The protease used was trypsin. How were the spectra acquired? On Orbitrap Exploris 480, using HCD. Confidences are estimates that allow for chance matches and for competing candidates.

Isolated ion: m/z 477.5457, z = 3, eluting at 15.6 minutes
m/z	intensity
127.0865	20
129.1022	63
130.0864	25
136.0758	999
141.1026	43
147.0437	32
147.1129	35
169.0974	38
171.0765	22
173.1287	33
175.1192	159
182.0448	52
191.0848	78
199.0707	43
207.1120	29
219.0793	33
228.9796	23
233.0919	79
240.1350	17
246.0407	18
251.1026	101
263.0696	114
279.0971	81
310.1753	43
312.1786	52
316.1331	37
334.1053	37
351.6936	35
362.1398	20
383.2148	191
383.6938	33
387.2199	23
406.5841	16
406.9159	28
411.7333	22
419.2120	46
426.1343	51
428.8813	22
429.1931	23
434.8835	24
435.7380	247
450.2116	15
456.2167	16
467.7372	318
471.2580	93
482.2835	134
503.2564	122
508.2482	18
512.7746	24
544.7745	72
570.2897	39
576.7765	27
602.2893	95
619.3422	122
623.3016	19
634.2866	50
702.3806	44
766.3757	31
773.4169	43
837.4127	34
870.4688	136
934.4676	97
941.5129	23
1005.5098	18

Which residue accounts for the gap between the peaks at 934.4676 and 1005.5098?
Between the peaks lies a gap of 71.0422, matching alanine (A), for which the residue mass is 71.0371.

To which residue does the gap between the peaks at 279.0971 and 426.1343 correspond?
The gap amounts to 147.0372; the matching residue is methionine (M) with oxidation at residue mass 147.0354.

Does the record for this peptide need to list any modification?
Yes, as follows: oxidation on M3 and oxidation on M7.

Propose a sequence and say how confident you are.
YDM[Oxidation]APAM[Oxidation]HVAHR
Chance of being right: 0.90

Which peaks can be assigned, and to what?
imm Y at 136.08, int AP-CO at 141.10, int AP at 169.10, y1 at 175.12, int M[Oxidation]A-CO at 191.08, int M[Oxidation]A at 219.08, int APA at 240.14, a2 at 251.10, int DM[Oxidation] at 263.07, b2 at 279.10, y5^2 at 310.18, y2 at 312.18, int M[Oxidation]AP at 316.13, int DM[Oxidation]A at 334.11, y6-CH4SO^2 at 351.69, y3 at 383.21, y6^2 at 383.69, y7^2 at 419.21, b3 at 426.13, y8-CH4SO^2 at 435.74, prec-CH4SO^3 at 456.22, y8^2 at 467.74, y9-CH4SO^2 at 471.26, y4 at 482.28, y9^2 at 503.26, y10-CH4SO^2 at 544.77, y10^2 at 576.78, y11-CH4SO^2 at 602.29, y5 at 619.34, int PAM[Oxidation]HVA at 623.30, y11^2 at 634.29, y6-CH4SO at 702.38, y6 at 766.38, y7-CH4SO at 773.42, y7 at 837.41, y8-CH4SO at 870.47, y8 at 934.47, y9-CH4SO at 941.51, y9 at 1005.51